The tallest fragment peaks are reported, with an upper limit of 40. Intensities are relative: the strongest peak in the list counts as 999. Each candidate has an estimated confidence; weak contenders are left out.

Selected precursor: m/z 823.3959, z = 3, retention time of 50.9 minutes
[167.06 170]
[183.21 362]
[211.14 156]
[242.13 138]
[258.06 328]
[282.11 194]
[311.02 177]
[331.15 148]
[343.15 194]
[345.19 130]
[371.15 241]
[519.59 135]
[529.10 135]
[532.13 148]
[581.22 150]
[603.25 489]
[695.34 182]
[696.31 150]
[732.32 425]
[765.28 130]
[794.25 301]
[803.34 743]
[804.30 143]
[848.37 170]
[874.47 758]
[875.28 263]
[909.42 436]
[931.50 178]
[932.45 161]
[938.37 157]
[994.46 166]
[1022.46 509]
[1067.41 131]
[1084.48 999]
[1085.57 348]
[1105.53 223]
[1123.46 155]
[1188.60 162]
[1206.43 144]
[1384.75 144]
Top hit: SAVAGDH[Carbamidomethyl]VDLTTC[Carbamidomethyl]PLAAEAQQEK, probability 50%; alternatively SAVAGD[Carbamidomethyl]HVDLTTC[Carbamidomethyl]PLAAEAQQEK, probability 20%
Assignments, assuming the first: 258.06 [b(3)], 532.13 [y(4)], 603.25 [y(5)], 695.34 [b(7)], 732.32 [y(6)], 794.25 [b(8)], 803.34 [y(7)], 804.30 [y(7) 13C], 874.47 [y(8)], 875.28 [y(8) 13C], 909.42 [b(9)], 994.46 [a(10)], 1022.46 [b(10)], 1067.41 [y(10)-NH3], 1084.48 [y(10)], 1085.57 [y(10) 13C], 1105.53 [b(11)-H2O], 1123.46 [b(11)]

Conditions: Protease for the digest: trypsin. Precursor fragmentation: HCD. Fragment m/z values are accurate only to about 0.5.